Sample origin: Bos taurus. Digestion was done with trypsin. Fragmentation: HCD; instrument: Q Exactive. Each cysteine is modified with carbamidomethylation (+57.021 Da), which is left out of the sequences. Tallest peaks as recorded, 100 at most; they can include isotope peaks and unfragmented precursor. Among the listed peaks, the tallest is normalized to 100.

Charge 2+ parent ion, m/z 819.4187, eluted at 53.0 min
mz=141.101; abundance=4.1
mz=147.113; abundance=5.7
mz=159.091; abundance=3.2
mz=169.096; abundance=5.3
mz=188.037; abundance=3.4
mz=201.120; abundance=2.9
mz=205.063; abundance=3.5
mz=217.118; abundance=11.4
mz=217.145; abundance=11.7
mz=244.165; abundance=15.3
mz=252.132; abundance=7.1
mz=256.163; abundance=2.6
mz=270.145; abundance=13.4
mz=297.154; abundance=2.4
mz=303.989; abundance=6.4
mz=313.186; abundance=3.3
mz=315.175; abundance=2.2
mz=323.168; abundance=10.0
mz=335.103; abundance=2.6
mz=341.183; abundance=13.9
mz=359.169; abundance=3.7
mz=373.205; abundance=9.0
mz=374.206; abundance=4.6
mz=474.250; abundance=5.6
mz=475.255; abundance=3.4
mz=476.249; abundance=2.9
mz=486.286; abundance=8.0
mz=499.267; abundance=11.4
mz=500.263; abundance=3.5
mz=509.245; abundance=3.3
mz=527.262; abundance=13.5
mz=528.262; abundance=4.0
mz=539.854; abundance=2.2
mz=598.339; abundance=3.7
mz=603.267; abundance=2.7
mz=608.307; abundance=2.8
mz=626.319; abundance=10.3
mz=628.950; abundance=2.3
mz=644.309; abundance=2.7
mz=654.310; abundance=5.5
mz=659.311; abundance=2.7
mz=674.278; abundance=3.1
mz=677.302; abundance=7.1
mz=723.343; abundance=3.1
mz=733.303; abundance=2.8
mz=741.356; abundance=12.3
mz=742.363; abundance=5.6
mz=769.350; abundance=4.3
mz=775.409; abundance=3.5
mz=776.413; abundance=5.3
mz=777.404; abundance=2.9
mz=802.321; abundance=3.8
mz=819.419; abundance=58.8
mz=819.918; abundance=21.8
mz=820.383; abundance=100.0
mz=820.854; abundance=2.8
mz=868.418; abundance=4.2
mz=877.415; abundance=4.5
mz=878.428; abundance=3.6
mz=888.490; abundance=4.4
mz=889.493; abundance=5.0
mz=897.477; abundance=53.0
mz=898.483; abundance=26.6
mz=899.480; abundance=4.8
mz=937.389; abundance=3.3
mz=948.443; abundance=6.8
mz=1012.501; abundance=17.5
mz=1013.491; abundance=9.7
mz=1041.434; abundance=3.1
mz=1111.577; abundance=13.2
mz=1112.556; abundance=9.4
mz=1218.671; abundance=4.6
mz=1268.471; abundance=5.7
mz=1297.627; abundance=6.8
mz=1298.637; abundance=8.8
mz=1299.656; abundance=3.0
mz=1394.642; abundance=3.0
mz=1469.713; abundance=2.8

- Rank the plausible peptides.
  PATAWVDPGGGASVQPK
ID confidence: 99%

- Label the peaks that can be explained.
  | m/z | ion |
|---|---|
| 819.419 | parent²⁺ |
| 897.477 | y10 |
| 898.483 | y10 isotope |
| 819.918 | parent²⁺ isotope |
| 1012.501 | y11 |
| 244.165 | y2 |
| 341.183 | b4 |
| 527.262 | b5 |
| 270.145 | b3 |
| 1111.577 | y12 |
| 741.356 | b7 |
| 499.267 | a5 |
| 626.319 | b6 |
| 323.168 | b4-H2O |
| 1298.637 | y13 isotope |
| 252.132 | b3-H2O |
| 1297.627 | y13 |
| 147.113 | y1 |
| 742.363 | b7 isotope |
| 169.096 | b2 |
| 899.480 | y10 2nd isotope |
| 877.415 | b9-H2O |
| 141.101 | a2 |
| 528.262 | b5 isotope |
| 359.169 | int TAW |
| 509.245 | b5-H2O |
| 313.186 | a4 |
| 159.091 | immonium W |
| 723.343 | b7-H2O |
| 1394.642 | b15 |
| 1469.713 | y15 |
| 608.307 | b6-H2O |

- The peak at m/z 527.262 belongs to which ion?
  That peak, m/z 527.262, is b5: the first 5 residues (PATAW), charge 1+.

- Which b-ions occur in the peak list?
  b2, b3, b4, b5, b6, b7 and b15.

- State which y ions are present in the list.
  y1, y2, y10, y11, y12, y13 and y15.